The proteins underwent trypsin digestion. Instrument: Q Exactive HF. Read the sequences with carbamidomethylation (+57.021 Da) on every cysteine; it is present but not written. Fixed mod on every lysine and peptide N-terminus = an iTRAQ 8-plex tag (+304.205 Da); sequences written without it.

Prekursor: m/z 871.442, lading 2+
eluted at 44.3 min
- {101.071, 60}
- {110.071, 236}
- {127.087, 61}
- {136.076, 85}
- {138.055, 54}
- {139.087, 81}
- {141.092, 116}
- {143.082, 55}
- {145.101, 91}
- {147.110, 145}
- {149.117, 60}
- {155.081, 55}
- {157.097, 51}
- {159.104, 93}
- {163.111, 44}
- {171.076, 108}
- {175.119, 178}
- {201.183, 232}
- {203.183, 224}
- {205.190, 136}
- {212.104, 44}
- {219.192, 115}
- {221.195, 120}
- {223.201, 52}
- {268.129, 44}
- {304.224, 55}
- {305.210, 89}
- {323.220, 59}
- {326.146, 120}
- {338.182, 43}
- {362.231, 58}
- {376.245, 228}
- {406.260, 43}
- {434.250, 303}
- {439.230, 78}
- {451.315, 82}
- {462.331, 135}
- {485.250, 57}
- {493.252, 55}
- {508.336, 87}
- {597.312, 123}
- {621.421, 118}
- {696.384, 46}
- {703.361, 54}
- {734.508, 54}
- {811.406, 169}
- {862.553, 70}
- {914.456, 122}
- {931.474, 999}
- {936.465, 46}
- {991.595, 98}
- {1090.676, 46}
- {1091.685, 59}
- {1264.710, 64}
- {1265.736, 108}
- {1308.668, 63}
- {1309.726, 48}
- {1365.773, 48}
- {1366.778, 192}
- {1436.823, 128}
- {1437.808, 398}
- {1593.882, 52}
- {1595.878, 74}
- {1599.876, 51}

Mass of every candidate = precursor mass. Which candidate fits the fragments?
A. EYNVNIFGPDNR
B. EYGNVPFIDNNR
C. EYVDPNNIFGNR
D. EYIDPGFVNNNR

C (EYVDPNNIFGNR).

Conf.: near certain, 99%
Annotated peaks: Y immonium at 136.08 | y(1) at 175.12 | intact tag at 305.21 | int PNN at 326.15 | a(1) at 406.26 | b(1) at 434.25 | int PNNI at 439.23 | y(4) at 493.25 | b(2) at 597.31 | b(3) at 696.38 | y(6)-NH3 at 703.36 | b(4) at 811.41 | y(8)-NH3 at 914.46 | y(8) at 931.47